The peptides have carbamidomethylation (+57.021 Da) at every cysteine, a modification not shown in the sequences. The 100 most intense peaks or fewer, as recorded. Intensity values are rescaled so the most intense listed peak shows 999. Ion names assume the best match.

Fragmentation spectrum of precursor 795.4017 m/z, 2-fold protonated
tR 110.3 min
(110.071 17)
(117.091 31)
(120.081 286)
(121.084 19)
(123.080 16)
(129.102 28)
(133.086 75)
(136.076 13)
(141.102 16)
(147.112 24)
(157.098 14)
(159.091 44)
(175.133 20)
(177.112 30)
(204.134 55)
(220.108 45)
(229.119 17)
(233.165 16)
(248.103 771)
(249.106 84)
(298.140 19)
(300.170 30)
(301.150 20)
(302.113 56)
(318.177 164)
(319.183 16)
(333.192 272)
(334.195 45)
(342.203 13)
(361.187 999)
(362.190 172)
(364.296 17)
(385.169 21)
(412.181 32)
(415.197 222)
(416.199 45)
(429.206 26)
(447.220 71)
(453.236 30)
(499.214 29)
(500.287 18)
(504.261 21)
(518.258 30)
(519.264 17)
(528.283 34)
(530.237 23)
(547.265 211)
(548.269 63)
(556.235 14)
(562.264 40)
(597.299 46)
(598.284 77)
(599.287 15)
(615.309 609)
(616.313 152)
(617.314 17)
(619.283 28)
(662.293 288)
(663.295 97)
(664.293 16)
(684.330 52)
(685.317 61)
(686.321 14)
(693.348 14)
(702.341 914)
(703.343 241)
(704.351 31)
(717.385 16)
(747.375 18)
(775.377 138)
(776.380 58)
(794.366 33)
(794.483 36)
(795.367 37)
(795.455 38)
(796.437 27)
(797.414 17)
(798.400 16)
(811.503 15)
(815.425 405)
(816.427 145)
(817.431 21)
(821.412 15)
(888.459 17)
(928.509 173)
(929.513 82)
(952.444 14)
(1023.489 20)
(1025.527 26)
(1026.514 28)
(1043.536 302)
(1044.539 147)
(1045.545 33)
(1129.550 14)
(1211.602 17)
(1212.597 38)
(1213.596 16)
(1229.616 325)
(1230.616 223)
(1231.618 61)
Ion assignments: y1 (147.112) | y2 (204.134) | y3 (318.177) | y4 (447.220) | y5 (518.258) | y6 (615.309) | y7 (702.341) | y8 (815.425) | y9 (928.509) | y10 (1043.536) | y11 (1229.616) | b2 (248.103) | b3 (361.187) | b4 (547.265) | b5 (662.293) | b6 (775.377) | b7 (888.459) | y1-H2O (129.102) | y3-NH3 (301.150) | y4-H2O (429.206) | y6-H2O (597.299) | y6-NH3 (598.284) | y7-H2O (684.330) | y7-NH3 (685.317) | y8-H2O (797.414) | y8-NH3 (798.400) | y10-H2O (1025.527) | y10-NH3 (1026.514) | y11-H2O (1211.602) | y11-NH3 (1212.597) | a2 (220.108) | a3 (333.192) | DL internal (229.119) | PAE internal (298.140) | IW internal (300.170) | WD internal (302.113) | DLI internal (342.203) | SPAE internal (385.169) | PAEN internal (412.181) | IWD internal (415.197) | IWDL internal (528.283) | FIWD internal (562.264) | imm F (120.081) | imm W (159.091) | imm F iso1 (121.084) | b2 iso1 (249.106) | y3 iso1 (319.183) | a3 iso1 (334.195) | b3 iso1 (362.190) | IWD internal iso1 (416.199) | y5 iso1 (519.264) | b4 iso1 (548.269) | y6-NH3 iso1 (599.287) | y6 iso1 (616.313) | y6 iso2 (617.314) | b5 iso1 (663.295) | b5 iso2 (664.293) | y7-NH3 iso1 (686.321) | y7 iso1 (703.343) | y7 iso2 (704.351) | b6 iso1 (776.380) | y8 iso1 (816.427) | y8 iso2 (817.431) | y9 iso1 (929.513) | y10 iso1 (1044.539) | y10 iso2 (1045.545) | y11-NH3 iso1 (1213.596) | y11 iso1 (1230.616) | y11 iso2 (1231.618)
Candidates: {"(+43.01)-GFIWDLISPAENGK": 0.99}
PTMs: carbamylation on the N-terminus | Elemental formula: C73H108N18O22 | Mass error: +0.2 ppm | Bonds covered: 12 of 13 | From protein: Chromodomain-helicase-DNA-binding protein 8 (CHD8, Q9HCK8) | Location: 1502-1515 | Order taken from the database: G1-F2

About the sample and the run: The sample derives from Homo sapiens. Experimental condition: strain: U2OS; treatment: hydroxyurea; time: 24 h; extract: His10-SUMO-2 conjugate purification (denaturing). The digesting enzyme was trypsin. The peptide ions were fragmented by HCD.